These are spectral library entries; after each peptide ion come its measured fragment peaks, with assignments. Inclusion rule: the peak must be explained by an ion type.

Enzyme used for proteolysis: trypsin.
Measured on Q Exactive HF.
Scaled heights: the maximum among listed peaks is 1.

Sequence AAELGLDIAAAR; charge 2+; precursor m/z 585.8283
```
899.525[0.31] "y9"
786.443[1.00] "y8"
729.422[0.17] "y7"
616.337[0.40] "y6"
501.311[0.19] "y5"
388.227[0.15] "y4"
272.122[0.43] "b3"
243.133[0.05] "int. EL"
215.138[0.11] "int. EL-CO"
201.086[0.05] "int. AE"
185.127[0.09] "int. IA"
175.118[0.24] "y1"
171.112[0.07] "int. LG"
143.081[0.34] "b2"
```
Certainty: very strong

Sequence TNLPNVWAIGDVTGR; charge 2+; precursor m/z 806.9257
```
1284.665[0.67] "y12"
1073.564[0.18] "y10"
974.499[0.63] "y9"
788.421[0.54] "y8"
717.386[0.20] "y7"
643.338[0.17] "y12++ iso1"
642.832[0.15] "y12++"
604.301[0.40] "y6"
568.283[0.05] "int. PNVWA"
432.253[0.19] "y4"
329.179[0.09] "b3"
311.169[0.38] "b3-H2O"
216.096[1.00] "b2"
212.102[0.36] "int. PN"
175.118[0.05] "y1"
171.112[0.08] "int. IG"
```
Certainty: very strong